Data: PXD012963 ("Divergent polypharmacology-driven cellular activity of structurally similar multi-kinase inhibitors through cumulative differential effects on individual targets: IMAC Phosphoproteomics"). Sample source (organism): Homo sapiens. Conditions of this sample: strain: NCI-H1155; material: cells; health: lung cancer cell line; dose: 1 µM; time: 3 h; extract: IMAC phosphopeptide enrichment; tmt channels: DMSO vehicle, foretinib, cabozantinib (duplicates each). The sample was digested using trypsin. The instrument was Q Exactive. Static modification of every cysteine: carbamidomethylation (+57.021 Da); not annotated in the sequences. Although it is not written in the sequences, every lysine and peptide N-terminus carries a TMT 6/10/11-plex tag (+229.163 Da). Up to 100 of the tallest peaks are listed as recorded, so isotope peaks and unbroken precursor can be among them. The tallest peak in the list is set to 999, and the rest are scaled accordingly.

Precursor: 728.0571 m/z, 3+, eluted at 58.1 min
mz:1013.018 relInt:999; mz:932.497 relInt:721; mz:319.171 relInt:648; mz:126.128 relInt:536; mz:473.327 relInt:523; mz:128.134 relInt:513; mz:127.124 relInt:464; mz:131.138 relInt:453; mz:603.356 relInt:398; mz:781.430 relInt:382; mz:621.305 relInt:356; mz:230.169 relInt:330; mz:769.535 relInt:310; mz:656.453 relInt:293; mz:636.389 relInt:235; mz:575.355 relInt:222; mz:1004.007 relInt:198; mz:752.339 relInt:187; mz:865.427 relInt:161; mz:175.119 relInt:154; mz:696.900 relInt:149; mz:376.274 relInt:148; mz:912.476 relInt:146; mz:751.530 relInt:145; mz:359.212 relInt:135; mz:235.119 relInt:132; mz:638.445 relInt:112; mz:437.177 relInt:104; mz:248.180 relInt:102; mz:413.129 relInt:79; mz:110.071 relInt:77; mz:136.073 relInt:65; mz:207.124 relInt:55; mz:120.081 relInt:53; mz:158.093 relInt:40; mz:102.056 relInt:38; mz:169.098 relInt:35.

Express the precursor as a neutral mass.
2181.149 Da, calculated as (m/z − 1.00728) × 3.

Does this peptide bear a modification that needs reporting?
No, none.

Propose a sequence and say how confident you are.
EFDMILGKLENDGSR
Confidence: very high

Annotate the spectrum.
imm E (102.056), imm F (120.081), reporter (126.128), reporter (127.124), reporter (128.134), reporter (131.138), y1-NH3 (158.093), y1 (175.119), whole tag (230.169), y3 (319.171), b1 (359.212), b3 (621.305), b8^2 (696.900), b4 (752.339), y12^2 (781.430), b5 (865.427), y14^2 (912.476), b12^2 (932.497)